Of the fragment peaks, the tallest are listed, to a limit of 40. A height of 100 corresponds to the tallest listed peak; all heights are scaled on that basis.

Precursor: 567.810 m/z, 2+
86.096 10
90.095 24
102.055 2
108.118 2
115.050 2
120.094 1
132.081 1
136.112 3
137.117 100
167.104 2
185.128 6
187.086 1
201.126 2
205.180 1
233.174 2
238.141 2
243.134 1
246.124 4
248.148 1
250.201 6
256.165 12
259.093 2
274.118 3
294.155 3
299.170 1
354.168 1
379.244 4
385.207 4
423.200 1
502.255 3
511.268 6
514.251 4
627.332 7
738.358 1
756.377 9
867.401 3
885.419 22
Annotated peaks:
m/z 185.128: y1
m/z 256.165: y2
m/z 385.207: y3
m/z 514.251: y4
m/z 627.332: y5
m/z 756.377: y6
m/z 885.419: y7
m/z 511.268: y8^2+
m/z 250.201: b2
m/z 379.244: b3
m/z 867.401: y7-18
m/z 233.174: b2-17
m/z 86.096: immonium L/I
m/z 102.055: immonium E
First choice: LK[Label:13C(6)15N(2)]EELEEAR[Label:13C(6)15N(4)] (very high, 99%)
Modifications: a heavy SILAC label on K2 and a heavy SILAC label on R9
Calculated mass: 1133.6047 Da
Intensity explained: 37%
Source protein: Eukaryotic translation initiation factor 4 gamma 1 (EIF4G1, Q04637)
Location: 880-888
Measured neutral mass: 1133.605 Da

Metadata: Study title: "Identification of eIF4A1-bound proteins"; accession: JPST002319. The origin of the sample is Homo sapiens. Sample details: strain: HEK293; material: cells; extract: streptavidin pulldown; silac mix: light naive cells vs heavy SBP-tagged eIF4A1-expressing cells. The proteins were cleaved with trypsin. Spectra were acquired on Q Exactive.